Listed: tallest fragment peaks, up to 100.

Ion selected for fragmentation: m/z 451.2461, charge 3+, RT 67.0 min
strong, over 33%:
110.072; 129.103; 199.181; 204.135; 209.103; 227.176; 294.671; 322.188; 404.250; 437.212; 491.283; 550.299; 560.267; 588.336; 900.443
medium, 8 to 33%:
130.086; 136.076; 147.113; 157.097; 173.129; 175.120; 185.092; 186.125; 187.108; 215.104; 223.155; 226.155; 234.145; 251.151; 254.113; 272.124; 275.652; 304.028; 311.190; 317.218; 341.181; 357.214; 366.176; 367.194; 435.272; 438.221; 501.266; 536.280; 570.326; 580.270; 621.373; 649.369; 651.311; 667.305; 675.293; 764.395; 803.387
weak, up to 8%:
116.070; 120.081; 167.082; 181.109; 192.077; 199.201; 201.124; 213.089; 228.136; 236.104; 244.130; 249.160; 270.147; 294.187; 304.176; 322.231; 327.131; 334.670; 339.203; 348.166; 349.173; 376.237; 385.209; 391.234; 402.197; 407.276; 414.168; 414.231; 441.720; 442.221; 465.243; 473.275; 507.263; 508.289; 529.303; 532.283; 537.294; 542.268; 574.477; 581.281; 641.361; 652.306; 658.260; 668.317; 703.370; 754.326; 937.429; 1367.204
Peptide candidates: {"IAHIDVDPSSIGK": 0.99}
Chemical formula: C59H98N16O20
Calculated mass: 1350.7143 Da
Observed mass: 1350.716 Da
Annotation:
| m/z | ion |
|---|---|
| 147.113 | y(1) |
| 204.135 | y(2) |
| 317.218 | y(3) |
| 404.250 | y(4) |
| 491.283 | y(5) |
| 588.336 | y(6) |
| 294.671 | y(6)²⁺ |
| 703.370 | y(7) |
| 322.188 | b(3) |
| 435.272 | b(4) |
| 550.299 | b(5) |
| 275.652 | b(5)²⁺ |
| 649.369 | b(6) |
| 764.395 | b(7) |
| 129.103 | y(1)-H2O |
| 130.086 | y(1)-NH3 |
| 186.125 | y(2)-H2O |
| 187.108 | y(2)-NH3 |
| 473.275 | y(5)-H2O |
| 570.326 | y(6)-H2O |
| 507.263 | y(10)-NH3²⁺ |
| 304.176 | b(3)-H2O |
| 532.283 | b(5)-H2O |
| 407.276 | a(4) |
| 621.373 | a(6) |
| 157.097 | int. PS-CO |
| 167.082 | int. PS-H2O |
| 173.129 | int. SI-CO |
| 181.109 | int. AH-CO |
| 185.092 | int. PS |
| 201.124 | int. SI |
| 209.103 | int. AH |
| 213.089 | int. DP |
| 215.104 | int. DV |
| 223.155 | int. HI-CO |
| 251.151 | int. HI |
| 254.113 | int. PSS-H2O |
| 272.124 | int. PSS |
| 366.176 | int. HID |
| 385.209 | int. PSSI |
| 437.212 | int. AHID |
| 465.243 | int. HIDV |
| 110.072 | H immonium |
Likely interfering peptide: LLLIPKDPNDSK [z=3] - b(2) 227.176, y(2) 234.145, y(3) 349.173, y(5) 560.267, y(6) 675.293, y(7) 803.387, y(8) 900.443

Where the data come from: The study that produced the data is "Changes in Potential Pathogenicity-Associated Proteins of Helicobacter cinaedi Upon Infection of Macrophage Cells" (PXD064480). This sample is of Helicobacter cinaedi CCUG 18818 = ATCC BAA-847 origin. Recorded for this sample: strain: ATCC BAA-847. Proteins were subjected to digestion with trypsin. The mass spectrometer used for acquisition was Q Exactive HF.